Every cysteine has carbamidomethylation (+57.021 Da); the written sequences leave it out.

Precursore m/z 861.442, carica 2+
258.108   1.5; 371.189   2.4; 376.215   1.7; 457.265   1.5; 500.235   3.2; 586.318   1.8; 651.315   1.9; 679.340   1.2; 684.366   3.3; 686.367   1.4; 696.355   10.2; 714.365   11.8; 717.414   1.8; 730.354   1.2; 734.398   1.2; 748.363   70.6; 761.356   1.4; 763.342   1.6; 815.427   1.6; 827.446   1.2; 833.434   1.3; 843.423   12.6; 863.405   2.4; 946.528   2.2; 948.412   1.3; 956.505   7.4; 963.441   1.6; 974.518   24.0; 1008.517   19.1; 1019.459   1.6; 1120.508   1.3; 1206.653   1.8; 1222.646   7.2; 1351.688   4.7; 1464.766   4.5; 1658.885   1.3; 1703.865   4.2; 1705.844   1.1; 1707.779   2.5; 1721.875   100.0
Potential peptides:
1. EQIEK[hydroxyisobutyryl]FIPQM[Oxidation]TAGK 0.90
Mods: hydroxyisobutyrylation on K5 and oxidation on M10 | Calculated monoisotopic mass: 1720.8706 Da | Protein match: Long-chain specific acyl-CoA dehydrogenase, mitochondrial (Acadl, P51174) | Protein's organism: Mus musculus | Measured neutral mass: 1720.869 Da | Stretches of unproven order: E1-Q2, F6-I7, Q9-M10, T11-K14
Peak annotations: b2 = 258.108 | b3 = 371.189 | y4 = 376.215 | IEK[hydroxyisobutyryl] internal = 457.265 | b4 = 500.235 | y6 = 651.315 | y7-CH4SO = 684.366 | a5 = 686.367 | b5-H2O = 696.355 | b5 = 714.365 | y7-H2O = 730.354 | y7 = 748.363 | b6-H2O = 843.423 | a7 = 946.528 | b7-H2O = 956.505 | b7 = 974.518 | y9 = 1008.517 | y10 = 1222.646 | y11 = 1351.688 | y12 = 1464.766 | parent = 1721.875

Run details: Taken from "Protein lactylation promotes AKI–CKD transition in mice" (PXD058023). Species: Mus musculus. Experimental condition: material: kidney. Digestion enzyme: trypsin. Spectra were acquired on timsTOF Pro. The peak lists were processed by MaxQuant, which moves fragments of known charge to their 1+ m/z.